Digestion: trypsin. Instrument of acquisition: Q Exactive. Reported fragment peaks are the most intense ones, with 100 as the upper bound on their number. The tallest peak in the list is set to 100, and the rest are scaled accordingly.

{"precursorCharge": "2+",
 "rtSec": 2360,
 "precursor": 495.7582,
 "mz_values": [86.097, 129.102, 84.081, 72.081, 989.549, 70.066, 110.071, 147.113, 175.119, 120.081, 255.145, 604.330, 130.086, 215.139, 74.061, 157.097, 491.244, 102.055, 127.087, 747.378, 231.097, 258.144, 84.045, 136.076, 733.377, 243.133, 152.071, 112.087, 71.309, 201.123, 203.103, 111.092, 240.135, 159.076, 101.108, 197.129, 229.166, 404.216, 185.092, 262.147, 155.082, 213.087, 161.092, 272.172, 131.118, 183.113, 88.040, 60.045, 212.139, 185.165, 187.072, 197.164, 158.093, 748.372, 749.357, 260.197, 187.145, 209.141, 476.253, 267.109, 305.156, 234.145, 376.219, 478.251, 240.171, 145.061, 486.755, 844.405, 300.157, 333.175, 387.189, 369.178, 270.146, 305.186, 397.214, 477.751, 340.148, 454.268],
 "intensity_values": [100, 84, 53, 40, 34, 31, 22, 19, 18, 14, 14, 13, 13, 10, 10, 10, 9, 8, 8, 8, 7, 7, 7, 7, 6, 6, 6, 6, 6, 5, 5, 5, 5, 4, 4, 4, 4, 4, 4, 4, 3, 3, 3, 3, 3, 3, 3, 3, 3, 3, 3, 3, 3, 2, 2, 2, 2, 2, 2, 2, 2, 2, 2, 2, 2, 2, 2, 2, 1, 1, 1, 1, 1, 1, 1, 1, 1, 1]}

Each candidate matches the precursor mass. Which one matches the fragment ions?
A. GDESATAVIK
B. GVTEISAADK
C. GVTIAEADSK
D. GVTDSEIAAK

GVTEISAADK, choice B.

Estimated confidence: firm
Fragment matches: 60.045 [immonium S], 72.081 [immonium V], 74.061 [immonium T], 84.045 [immonium E-H2O], 84.081 [immonium K-NH3], 86.097 [immonium L/I], 88.040 [immonium D], 101.108 [immonium K], 102.055 [immonium E], 129.102 [a2], 130.086 [y1-NH3], 147.113 [y1], 157.097 [b2], 159.076 [int. SA], 183.113 [int. VT-H2O], 187.072 [int. AD], 201.123 [int. VT], 203.103 [int. TE-CO], 213.087 [int. TE-H2O], 215.139 [int. EI-CO], 231.097 [int. TE], 240.135 [b3-H2O], 243.133 [int. EI], 258.144 [b3], 333.175 [y3], 369.178 [b4-H2O], 387.189 [b4], 404.216 [y4], 486.755 [precursor-H2O^2], 491.244 [y5], 604.330 [y6], 733.377 [y7], 844.405 [b9]